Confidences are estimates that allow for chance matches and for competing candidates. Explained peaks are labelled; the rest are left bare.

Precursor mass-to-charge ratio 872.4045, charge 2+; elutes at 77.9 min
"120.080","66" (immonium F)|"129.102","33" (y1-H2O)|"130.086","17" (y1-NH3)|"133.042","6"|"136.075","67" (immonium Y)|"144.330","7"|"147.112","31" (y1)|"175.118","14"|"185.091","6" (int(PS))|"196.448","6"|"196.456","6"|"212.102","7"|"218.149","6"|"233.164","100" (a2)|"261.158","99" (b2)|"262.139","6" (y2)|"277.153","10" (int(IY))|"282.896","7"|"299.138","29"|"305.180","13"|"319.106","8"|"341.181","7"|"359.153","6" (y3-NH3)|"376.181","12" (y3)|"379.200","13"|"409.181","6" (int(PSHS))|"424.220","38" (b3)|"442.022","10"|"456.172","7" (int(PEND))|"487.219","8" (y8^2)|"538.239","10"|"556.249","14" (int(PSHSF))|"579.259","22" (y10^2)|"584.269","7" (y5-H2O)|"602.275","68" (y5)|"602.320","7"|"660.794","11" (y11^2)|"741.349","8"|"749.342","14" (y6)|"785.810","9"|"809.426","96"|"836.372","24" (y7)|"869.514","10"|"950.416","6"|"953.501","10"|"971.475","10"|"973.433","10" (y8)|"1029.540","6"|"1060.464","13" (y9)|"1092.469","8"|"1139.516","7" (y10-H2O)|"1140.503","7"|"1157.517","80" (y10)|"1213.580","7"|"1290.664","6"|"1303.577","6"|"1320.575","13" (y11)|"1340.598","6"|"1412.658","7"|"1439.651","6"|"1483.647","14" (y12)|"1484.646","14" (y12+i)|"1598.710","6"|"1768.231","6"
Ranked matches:
* FIYYPSHSFPENDK (firm)
Modifications: none; Formula: C83H110N18O24; Precursor error: +0.2 ppm; Intensity explained: 69%; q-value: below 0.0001; Order not shown by the fragments: F1-I2, P10-E11

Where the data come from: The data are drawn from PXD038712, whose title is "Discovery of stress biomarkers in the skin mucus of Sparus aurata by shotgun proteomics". Sample species: Sparus aurata. Sample conditions: material: skin mucus; treatment: repeated net-handling. Proteins were digested with trypsin. Acquisition instrument: Q Exactive.